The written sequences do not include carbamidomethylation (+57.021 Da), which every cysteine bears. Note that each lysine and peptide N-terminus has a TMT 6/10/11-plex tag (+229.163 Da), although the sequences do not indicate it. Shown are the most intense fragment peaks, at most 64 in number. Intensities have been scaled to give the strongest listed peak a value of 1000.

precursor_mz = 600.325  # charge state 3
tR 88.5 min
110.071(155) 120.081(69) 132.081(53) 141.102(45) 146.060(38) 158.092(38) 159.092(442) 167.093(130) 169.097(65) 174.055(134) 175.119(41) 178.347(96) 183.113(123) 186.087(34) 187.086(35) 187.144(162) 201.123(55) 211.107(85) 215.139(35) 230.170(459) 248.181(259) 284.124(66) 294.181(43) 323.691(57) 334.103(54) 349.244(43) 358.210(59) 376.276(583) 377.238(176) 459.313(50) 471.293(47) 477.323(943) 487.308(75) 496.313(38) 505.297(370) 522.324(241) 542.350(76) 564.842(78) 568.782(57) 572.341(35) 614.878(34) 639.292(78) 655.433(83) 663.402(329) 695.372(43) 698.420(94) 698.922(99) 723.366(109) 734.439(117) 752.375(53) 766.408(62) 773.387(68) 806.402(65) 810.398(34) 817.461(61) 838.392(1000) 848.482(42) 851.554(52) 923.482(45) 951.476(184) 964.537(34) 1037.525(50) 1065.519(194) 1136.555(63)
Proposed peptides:
#1 FQW(diox)DLNAWTK (prob. 90%)
Formula: C79[13C]8H125N17[15N]2O22
Theoretical neutral mass: 1797.9456 Da
Matched intensity: 64%
Bond coverage: 9 of 9
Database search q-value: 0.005
Measured neutral mass: 1797.953 Da
Stretches of unproven order: none
Peak identities: 838.392: b4 | 477.323: y2 | 376.276: y1 | 230.170: cleaved tag | 159.092: imm(W) | 505.297: b2 | 663.402: y3 | 1065.519: b6 | 951.476: b5 | 377.238: b1 | 734.439: y4 | 723.366: b3 | 120.081: imm(F) | 1136.555: b7 | 323.691: y3-NH3++ | 334.103: internal-W(diox)D | 1037.525: a6 | 459.313: y2-H2O | 923.482: a5 | 695.372: a3 | 349.244: a1 | 848.482: y5 | 158.092: internal-NA-CO | 810.398: a4 | 186.087: internal-NA

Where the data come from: Species listed for the study: Homo sapiens and Mus musculus. Sample conditions: material: patient-derived xenograft tumor; clinical group: ER-positive breast cancer; fraction: 04. The sample was digested using trypsin. For these measurements the instrument was LTQ Orbitrap and fragmentation was done by HCD.